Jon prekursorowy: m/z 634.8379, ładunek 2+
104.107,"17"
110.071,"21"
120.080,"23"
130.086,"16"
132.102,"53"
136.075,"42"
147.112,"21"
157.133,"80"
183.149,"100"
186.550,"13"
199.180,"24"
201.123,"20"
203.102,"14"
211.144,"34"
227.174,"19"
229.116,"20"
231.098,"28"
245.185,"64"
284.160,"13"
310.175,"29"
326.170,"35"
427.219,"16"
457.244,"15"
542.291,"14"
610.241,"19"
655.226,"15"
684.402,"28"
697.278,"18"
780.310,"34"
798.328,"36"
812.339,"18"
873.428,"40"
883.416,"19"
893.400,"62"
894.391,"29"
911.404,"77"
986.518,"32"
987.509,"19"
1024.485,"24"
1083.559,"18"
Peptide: VEDEHSTLLIL
Posterior probability: 99%
Competing matches: nothing close
Elemental formula: C56H93N13O20
Precursor error: -3.7 ppm
Share of listed intensity explained: 40%
Bond coverage: 7 of 10
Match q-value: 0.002
Stretches of unproven order: V1-E2, D3-H5
Peak assignments:
m/z 110.071: immonium H
m/z 132.102: y1
m/z 201.123: a2
m/z 227.174: y2-H2O
m/z 229.116: b2
m/z 245.185: y2
m/z 610.241: b5
m/z 697.278: b6
m/z 780.310: b7-H2O
m/z 798.328: b7
m/z 883.416: a8
m/z 893.400: b8-H2O
m/z 911.404: b8
m/z 1024.485: b9

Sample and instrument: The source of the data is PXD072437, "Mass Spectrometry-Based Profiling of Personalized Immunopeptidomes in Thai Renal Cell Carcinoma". This sample is of Homo sapiens origin. Sample conditions: material: kidney tumour tissue; clinical group: renal cell carcinoma; extract: HLA class I immunopeptides (W6/32 immunoprecipitation); fraction: 6. The peptides were not produced by a protease digestion step. The data come from Q Exactive HF.